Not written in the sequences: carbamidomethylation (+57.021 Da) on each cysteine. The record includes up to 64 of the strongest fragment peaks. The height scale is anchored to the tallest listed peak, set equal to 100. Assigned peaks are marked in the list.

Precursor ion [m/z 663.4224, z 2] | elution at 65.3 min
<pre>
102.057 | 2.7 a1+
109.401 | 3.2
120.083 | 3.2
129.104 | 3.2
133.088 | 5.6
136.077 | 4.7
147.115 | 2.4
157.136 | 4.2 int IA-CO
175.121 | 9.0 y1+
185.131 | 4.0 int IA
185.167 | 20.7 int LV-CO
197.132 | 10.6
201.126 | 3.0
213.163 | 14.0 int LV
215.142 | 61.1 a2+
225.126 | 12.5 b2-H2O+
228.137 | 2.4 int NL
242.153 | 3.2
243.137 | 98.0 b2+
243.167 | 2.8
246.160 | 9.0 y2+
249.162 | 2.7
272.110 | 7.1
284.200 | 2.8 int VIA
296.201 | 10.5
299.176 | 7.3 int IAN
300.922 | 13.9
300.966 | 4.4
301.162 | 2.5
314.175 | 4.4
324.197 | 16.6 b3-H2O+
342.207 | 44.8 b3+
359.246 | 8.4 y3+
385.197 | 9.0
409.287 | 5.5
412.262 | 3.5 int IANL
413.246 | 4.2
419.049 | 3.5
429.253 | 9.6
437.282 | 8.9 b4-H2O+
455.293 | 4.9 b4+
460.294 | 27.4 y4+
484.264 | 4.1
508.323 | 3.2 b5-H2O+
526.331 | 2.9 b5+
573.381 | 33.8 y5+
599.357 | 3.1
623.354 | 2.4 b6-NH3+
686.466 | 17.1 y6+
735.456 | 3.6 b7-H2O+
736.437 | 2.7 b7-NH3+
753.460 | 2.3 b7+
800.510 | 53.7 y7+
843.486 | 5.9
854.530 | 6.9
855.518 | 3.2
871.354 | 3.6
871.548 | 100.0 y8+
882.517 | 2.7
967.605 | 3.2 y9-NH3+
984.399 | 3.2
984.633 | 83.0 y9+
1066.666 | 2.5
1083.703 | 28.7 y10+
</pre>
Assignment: ELVIANLLTIAR
Probability: 99%
Modified residues: none | Theoretical neutral mass: 1324.8078 Da | Cleavages seen: 10 of 11 | Order not shown by the fragments: E1-L2

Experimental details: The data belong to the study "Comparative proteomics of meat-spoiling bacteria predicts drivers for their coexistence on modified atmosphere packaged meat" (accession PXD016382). The sample: material: bacterial cells; medium: meat simulation medium; time: exponential growth phase. Enzyme used for proteolysis: trypsin. The measurements used Q Exactive HF-X as the mass spectrometer and HCD for fragmentation.